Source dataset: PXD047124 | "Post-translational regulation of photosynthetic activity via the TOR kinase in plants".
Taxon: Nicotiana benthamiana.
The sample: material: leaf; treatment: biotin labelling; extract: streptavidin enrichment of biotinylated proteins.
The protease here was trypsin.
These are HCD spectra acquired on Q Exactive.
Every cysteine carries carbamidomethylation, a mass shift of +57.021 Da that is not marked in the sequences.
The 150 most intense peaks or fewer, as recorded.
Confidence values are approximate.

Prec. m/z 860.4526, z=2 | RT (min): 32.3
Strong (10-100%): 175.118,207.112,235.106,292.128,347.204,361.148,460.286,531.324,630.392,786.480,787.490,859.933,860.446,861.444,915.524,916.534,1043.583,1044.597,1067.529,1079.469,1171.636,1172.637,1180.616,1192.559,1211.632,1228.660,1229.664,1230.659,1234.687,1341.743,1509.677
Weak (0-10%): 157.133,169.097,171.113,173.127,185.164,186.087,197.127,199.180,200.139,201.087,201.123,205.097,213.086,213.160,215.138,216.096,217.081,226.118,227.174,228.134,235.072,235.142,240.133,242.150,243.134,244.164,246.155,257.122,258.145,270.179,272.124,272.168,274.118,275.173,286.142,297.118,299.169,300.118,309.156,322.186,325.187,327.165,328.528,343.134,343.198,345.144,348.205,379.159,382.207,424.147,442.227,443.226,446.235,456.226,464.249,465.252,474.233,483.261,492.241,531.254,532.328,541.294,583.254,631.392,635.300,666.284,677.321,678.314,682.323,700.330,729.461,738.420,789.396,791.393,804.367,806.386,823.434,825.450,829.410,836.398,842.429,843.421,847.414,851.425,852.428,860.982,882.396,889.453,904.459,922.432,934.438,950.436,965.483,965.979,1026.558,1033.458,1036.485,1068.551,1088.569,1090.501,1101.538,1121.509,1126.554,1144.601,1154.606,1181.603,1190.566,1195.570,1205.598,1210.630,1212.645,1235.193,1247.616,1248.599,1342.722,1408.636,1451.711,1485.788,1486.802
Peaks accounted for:
175.118	y1
246.155	y2
347.204	y3
460.286	y4
531.324	y5
630.392	y6
729.461	y7
786.480	y8
915.524	y9
1043.583	y10
1171.636	y11
1228.660	y12
1341.743	y13
1485.788	y15
235.106	b2
292.128	b3
379.159	b4
492.241	b5
677.321	b7
1090.501	b11
1026.558	y10-17
1154.606	y11-17
1211.632	y12-17
274.118	b3-18
361.148	b4-18
474.233	b5-18
531.254	b6-18
207.112	a2
464.249	a5
860.446	precursor^2
171.113	int LG
173.127	int SL-28
186.087	int GQ
197.127	int LT-18
201.123	int SL
205.097	int FG
215.138	int LT
240.133	int GSL-18
257.122	int QQ
258.145	int GSL
270.179	int VVA
299.169	int LGQ
348.205	y3 iso1
532.328	y5 iso1
631.392	y6 iso1
787.490	y8 iso1
916.534	y9 iso1
1172.637	y11 iso1
1212.645	y12-17 iso1
1229.664	y12 iso1
1230.659	y12 iso2
1486.802	y15 iso1
Leading candidate: SFGSLGQQEGVVALTAR
Match confidence: confident, 99%
Molecular formula: C74H122N22O25; Calculated monoisotopic mass: 1718.8951 Da; Cleavages seen: 15 of 16; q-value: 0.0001